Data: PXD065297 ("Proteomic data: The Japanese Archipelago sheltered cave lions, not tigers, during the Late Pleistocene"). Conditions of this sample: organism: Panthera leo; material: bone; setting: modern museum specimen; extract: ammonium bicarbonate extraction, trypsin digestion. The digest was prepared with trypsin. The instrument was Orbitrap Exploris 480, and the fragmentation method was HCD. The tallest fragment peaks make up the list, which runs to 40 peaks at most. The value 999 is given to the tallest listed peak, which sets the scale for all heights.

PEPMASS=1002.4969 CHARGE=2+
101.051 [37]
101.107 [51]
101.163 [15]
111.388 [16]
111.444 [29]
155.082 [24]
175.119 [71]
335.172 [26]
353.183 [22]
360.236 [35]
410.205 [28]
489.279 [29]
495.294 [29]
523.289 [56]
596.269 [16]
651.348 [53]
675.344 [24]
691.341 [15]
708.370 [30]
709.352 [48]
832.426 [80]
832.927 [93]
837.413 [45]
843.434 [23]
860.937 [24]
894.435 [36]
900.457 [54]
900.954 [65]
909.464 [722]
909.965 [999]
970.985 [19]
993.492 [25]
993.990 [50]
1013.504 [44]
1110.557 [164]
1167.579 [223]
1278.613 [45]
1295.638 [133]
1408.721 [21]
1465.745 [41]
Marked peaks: 175.12 -> y1 | 360.24 -> y3 | 489.28 -> y4 | 675.34 -> y6 | 843.43 -> y8 | 900.46 -> y9 | 1013.50 -> y10 | 1110.56 -> y11 | 1167.58 -> y12 | 1295.64 -> y13 | 1408.72 -> y14 | 1465.75 -> y15 | 832.43 -> y17^2 | 860.94 -> y18^2 | 909.46 -> y19^2 | 596.27 -> b7 | 709.35 -> b8 | 837.41 -> b9 | 894.44 -> b10 | 1278.61 -> y13-17 | 900.95 -> y19-17^2 | 691.34 -> b8-18 | 993.49 -> precursor-18^2 | 993.99 -> precursor-17^2 | 155.08 -> internal PG | 353.18 -> internal PGPT | 410.21 -> internal PGPTG | 523.29 -> internal PGPTGI | 101.11 -> Imm-K | 832.93 -> y17^2 13C | 909.97 -> y19^2 13C
First choice: GEPGPTGIQGPP(ox)GPAGEEGKR
Probability: 75%
Runners-up: n/a